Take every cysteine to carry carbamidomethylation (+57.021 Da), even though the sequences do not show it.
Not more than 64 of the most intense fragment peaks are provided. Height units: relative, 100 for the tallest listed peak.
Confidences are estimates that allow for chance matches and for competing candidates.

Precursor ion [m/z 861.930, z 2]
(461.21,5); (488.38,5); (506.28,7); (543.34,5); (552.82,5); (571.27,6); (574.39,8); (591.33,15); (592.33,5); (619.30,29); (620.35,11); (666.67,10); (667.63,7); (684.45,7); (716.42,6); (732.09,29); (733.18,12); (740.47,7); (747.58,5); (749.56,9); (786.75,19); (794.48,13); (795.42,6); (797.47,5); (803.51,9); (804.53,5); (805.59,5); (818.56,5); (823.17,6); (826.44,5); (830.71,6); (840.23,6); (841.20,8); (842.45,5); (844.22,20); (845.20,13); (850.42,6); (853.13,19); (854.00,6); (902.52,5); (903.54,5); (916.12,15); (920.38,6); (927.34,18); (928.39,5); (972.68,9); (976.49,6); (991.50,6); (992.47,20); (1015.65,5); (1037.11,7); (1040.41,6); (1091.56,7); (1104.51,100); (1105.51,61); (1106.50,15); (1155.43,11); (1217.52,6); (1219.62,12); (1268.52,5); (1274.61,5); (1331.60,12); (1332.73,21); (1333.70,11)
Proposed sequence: IFMGGLPNVDEDFLR
Probability correct: 99%
Modifications: none | Calculated mass: 1721.8447 Da | Explained intensity: 47% | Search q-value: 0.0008 | Observed mass: 1721.845 Da | Order taken from the database: I1-F2, N8-V9, D10-R15
Marked peaks: 488.38 is b5-H2O, 506.28 is b5, 552.82 is y9++, 591.33 is a6, 619.30 is b6, 620.35 is b6 isotope, 666.67 is y12++, 716.42 is b7, 732.09 is y13++, 794.48 is y6, 795.42 is y6 isotope, 853.13 is prec-H2O++, 1104.51 is y9, 1105.51 is y9 isotope, 1155.43 is b11-H2O, 1217.52 is y10, 1274.61 is y11, 1331.60 is y12

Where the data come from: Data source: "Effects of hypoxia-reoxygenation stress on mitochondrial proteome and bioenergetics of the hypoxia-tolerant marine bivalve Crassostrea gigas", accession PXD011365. Taxonomy: Magallana gigas. Sample details: material: gill mitochondria; extract: phosphoprotein-enriched mitochondrial proteins. Proteolysis: trypsin. Fragmentation mode: CID. Fragment m/z values are accurate only to about 0.5.